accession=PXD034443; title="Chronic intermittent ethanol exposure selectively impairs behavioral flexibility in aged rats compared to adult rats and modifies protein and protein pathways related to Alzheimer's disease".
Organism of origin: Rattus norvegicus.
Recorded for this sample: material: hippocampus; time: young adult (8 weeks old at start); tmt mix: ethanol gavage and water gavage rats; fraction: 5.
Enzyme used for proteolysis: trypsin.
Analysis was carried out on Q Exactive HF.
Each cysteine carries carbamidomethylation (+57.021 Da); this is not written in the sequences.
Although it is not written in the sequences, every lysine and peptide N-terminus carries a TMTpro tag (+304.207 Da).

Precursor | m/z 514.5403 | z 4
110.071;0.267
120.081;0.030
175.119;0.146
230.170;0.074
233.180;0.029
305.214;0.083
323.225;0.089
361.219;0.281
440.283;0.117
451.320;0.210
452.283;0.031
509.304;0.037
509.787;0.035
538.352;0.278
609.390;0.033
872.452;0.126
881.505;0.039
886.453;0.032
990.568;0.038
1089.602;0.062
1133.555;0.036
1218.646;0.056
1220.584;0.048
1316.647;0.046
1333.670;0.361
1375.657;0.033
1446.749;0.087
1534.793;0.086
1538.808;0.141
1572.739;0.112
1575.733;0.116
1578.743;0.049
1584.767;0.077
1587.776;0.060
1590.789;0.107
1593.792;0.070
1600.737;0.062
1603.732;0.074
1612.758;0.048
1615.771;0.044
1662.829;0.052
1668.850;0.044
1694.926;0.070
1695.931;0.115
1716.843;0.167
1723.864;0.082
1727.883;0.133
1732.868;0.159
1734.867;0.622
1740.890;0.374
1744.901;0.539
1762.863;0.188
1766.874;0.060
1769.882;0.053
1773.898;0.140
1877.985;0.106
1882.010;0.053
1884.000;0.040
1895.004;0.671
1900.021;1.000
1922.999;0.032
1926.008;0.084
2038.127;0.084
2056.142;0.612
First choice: LSYVNHAEDLASK
Reliability: 0.99
Calculated mass: 2054.1293 Da; Error: +1.3 ppm; Matched intensity: 17%; Backbone bonds with an ion: 8 of 12; Measured neutral mass: 2054.132 Da; Stretches of unproven order: L1-N5
Peak annotations: 110.071 -> immonium H, 305.214 -> whole tag, 451.320 -> y1, 509.787 -> b6++, 538.352 -> y2, 609.390 -> y3, 881.505 -> b5, 1089.602 -> b7, 1218.646 -> b8, 1316.647 -> b9-NH3, 1333.670 -> b9, 1446.749 -> b10